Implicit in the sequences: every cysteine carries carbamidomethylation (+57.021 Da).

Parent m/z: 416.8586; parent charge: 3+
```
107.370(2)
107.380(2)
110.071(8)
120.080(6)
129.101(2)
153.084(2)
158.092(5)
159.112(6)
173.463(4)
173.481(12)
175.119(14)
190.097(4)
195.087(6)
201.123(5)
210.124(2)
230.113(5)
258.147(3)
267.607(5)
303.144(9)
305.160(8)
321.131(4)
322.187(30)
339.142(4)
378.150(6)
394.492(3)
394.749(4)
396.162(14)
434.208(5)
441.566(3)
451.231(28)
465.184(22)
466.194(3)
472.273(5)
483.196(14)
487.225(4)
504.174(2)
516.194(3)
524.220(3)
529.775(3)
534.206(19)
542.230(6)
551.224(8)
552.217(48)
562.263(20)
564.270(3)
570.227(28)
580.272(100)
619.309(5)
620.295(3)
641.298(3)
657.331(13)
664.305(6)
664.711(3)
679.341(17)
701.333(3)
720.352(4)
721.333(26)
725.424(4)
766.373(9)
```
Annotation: imm H 110.071, imm F 120.080, y2-NH3 2+ 153.084, y1-NH3 158.092, y1 175.119, b2 195.087, y2-NH3 305.160, b4-H2O 321.131, y2 322.187, b4 339.142, b5-H2O 378.150, b5 396.162, y3-NH3 434.208, y3 451.231, b6-H2O 465.184, b6 483.196, a7 542.230, b7-H2O 552.217, y4-H2O 562.263, b7 570.227, y4 580.272, y5 679.341, y6 766.373
Assignment: HGGSGSSVEEFR (0.99)
Modifications: none | Formula: C51H77N17O20 | Mass error: +0.7 ppm | Backbone bonds with an ion: 9 of 11 | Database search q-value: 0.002 | Measured neutral mass: 1247.554 Da | Peptide ends: one end was not made by the enzyme | Stretches of unproven order: H1-G2, G3-S4

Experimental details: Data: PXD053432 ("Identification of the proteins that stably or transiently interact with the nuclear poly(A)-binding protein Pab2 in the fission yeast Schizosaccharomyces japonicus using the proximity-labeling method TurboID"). Organism(s): Schizosaccharomyces japonicus. Conditions of this sample: material: vegetative cells; genotype: parental strain (untagged); treatment: no bait (parental control); extract: streptavidin enrichment of biotinylated proteins. Digestion was done with trypsin. Acquired on Orbitrap Fusion with HCD.